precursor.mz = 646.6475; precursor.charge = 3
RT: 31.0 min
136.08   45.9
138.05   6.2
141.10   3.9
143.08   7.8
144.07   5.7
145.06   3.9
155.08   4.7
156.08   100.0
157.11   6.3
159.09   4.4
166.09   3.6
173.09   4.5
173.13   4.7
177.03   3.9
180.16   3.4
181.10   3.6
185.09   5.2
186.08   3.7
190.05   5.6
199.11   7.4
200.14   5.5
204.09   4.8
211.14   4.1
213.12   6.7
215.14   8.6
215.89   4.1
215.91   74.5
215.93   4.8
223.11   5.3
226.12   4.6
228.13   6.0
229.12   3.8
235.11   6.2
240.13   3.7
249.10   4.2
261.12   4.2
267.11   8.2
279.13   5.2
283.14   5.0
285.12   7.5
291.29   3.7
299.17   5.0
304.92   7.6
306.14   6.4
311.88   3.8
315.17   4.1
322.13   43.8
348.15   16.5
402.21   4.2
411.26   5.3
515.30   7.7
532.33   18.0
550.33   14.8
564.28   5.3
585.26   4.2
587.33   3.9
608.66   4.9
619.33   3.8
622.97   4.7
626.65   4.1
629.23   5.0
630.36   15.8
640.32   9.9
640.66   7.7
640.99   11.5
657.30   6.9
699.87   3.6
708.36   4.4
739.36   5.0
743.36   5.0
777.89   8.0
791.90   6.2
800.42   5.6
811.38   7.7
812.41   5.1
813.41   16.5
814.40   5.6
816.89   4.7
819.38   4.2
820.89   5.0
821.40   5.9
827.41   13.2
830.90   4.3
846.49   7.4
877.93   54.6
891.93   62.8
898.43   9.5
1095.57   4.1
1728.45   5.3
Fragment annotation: 136.08 [immonium Y]; 143.08 [b2]; 156.08 [y1]; 267.11 [y2-18]; 285.12 [y2]; 306.14 [b3]; 315.17 [int(TVN)]; 348.15 [int(FAE)]; 564.28 [y10^2]; 622.97 [y16^3]; 657.30 [y6]; 743.36 [y13^2]; 791.90 [b14^2]; 811.38 [b7]; 816.89 [y14^2]; 827.41 [b15^2]; 891.93 [b16^2]; 898.43 [y15^2]
Peptide matches:
- AAYFSRDTVNRPGFAEH, confident
Mods: none; Formula: C86H124N26O26; Calculated monoisotopic mass: 1936.9180 Da; Explained intensity: 36%; Cleavages seen: 9 of 16; Protein match: Ferritin (HERILL_LOCUS8193, A0A7R8USN4); Position in protein: 62-78; Species: Hermetia illucens; Precursor neutral mass: 1936.921 Da; Order not shown by the fragments: S5-D7, T8-R11, P12-F14

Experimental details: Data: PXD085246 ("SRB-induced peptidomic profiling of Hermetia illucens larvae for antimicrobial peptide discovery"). Source organism: Hermetia illucens. The sample: material: whole larvae; time: fifth-instar larvae, 24 h after challenge; treatment: untreated control; extract: 8 M urea lysate, ultrafiltration filtrate (peptides). Protease digestion: not performed. Instrument: Q Exactive HF-X; fragmentation: HCD.